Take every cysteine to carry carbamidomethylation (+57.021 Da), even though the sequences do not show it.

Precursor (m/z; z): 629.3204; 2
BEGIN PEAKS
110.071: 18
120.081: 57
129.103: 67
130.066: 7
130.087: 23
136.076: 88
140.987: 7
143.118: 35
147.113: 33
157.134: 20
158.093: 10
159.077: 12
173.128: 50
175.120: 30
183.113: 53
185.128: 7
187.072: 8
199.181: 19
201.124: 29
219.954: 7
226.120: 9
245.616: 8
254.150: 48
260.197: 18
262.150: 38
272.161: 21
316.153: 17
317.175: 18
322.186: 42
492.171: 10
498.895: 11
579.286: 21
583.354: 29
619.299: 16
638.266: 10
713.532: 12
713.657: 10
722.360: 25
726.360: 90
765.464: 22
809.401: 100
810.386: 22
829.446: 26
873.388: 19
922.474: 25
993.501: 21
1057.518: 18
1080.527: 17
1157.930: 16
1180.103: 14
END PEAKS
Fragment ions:
mz,ion
809.401,y6-CH4SO
726.360,y5
120.081,immonium F
183.113,b2-H2O
173.128,a2
254.150,b3-H2O
322.186,y2
175.120,y1
201.124,b2
579.286,y4
272.161,b3
873.388,y6
1057.518,y8
158.093,y1-NH3
Rank 1: LSAIM(ox)FQEFR, very high, 99%
Elemental formula: C57H88N14O16S | Mass error: +3.1 ppm | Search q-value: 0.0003 | Source protein: Uncharacterized protein (TPE_1910, S6A8T4)

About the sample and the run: Conditions of this sample: organism: Treponema pedis; material: cell pellet. Protein cleavage by trypsin. Mass spectrometer used: Q Exactive.